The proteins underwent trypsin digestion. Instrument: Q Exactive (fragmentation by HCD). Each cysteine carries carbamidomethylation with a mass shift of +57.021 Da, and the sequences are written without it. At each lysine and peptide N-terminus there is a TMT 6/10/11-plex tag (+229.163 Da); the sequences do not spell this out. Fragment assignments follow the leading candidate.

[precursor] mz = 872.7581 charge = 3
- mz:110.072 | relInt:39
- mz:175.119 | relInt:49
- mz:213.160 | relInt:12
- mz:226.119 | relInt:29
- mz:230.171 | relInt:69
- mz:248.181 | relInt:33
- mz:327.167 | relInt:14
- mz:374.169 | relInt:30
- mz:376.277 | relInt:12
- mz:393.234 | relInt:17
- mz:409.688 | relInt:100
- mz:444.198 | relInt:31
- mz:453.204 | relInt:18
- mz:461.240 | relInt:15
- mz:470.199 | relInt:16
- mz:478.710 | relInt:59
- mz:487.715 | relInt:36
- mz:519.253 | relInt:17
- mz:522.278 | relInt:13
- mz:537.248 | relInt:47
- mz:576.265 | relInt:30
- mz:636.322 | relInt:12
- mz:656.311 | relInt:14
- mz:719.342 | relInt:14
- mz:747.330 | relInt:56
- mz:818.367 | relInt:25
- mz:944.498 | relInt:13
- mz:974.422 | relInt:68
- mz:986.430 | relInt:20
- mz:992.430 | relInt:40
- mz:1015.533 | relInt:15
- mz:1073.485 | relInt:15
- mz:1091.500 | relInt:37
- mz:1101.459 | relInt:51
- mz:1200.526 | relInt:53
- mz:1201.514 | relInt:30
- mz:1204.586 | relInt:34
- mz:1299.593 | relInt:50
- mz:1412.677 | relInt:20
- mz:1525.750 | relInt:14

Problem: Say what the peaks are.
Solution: 175.119 [y1]; 519.253 [y4]; 656.311 [y5]; 986.430 [y8]; 1101.459 [y9]; 1200.526 [y10]; 1299.593 [y11]; 1412.677 [y12]; 1525.750 [y13]; 719.342 [y20 3+]; 461.240 [b2]; 576.265 [b3]; 747.330 [b5]; 818.367 [b6]; 992.430 [b8]; 1091.500 [b9]; 1204.586 [b10]; 974.422 [b8-H2O]; 1073.485 [b9-H2O]; 213.160 [int(VL)]; 110.072 [immonium H]; 230.171 [cleaved tag]

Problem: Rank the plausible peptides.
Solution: CADGNASSVLIVVDDTNHTQDR, very strong, 99%